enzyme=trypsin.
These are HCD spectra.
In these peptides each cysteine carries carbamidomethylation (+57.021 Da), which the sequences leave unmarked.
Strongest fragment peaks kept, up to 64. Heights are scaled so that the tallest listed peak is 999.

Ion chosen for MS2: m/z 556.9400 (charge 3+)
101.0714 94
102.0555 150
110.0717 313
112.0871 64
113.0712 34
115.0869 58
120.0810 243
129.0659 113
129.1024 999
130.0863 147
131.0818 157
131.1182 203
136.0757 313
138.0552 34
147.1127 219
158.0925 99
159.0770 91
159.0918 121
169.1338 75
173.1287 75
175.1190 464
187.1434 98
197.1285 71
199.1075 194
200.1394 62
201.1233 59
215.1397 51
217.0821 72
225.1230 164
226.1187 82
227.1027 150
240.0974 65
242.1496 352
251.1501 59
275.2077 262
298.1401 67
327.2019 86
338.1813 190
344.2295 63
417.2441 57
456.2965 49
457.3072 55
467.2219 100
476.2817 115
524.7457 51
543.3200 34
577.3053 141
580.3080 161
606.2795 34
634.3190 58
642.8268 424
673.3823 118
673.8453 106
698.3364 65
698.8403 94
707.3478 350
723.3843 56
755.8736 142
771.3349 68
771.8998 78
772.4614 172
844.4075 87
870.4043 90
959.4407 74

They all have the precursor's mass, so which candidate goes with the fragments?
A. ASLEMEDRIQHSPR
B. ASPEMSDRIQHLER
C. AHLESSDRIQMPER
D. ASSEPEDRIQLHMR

ASPEMSDRIQHLER, labeled B. b and y ions matched to peaks: 3 for A, 8 for B, 2 for C and 3 for D.

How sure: very strong
Fragment ions: 101.0714 immonium Q; 102.0555 immonium E; 110.0717 immonium H; 112.0871 immonium R-NH3; 131.0818 a2; 158.0925 y1-NH3; 159.0770 b2; 175.1190 y1; 417.2441 y3; 476.2817 y7++; 577.3053 y9++; 634.3190 y10-NH3++; 642.8268 y10++; 698.3364 y11-H2O++; 698.8403 y11-NH3++; 707.3478 y11++; 755.8736 y12++